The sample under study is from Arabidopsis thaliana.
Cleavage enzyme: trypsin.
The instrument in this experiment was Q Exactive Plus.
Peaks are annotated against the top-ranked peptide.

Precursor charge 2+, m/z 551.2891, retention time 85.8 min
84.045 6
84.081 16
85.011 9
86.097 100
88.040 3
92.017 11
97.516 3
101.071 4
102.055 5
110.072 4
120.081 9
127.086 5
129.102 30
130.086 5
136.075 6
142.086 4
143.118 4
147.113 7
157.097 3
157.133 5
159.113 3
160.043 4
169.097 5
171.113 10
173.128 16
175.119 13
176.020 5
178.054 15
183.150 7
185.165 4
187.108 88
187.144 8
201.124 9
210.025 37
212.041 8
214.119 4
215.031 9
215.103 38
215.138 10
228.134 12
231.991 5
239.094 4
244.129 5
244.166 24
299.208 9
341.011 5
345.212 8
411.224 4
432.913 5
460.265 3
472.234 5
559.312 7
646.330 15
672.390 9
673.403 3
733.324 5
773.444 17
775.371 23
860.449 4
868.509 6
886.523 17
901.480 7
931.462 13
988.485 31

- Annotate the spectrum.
    175.119 y(1) +R
  460.265 y(3) +WV
  646.330 y(5) +GE
  775.371 y(6) +E
  931.462 y(8) +GV
  988.485 y(9) +G
  171.113 b(2) +IG
  228.134 b(3) +G
  143.118 a(2)
  214.119 GGV internal
  84.045 imm. E-H2O
  86.097 imm. L/I
  102.055 imm. E

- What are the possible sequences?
  IGGVEGEWVR
Est. probability: 99%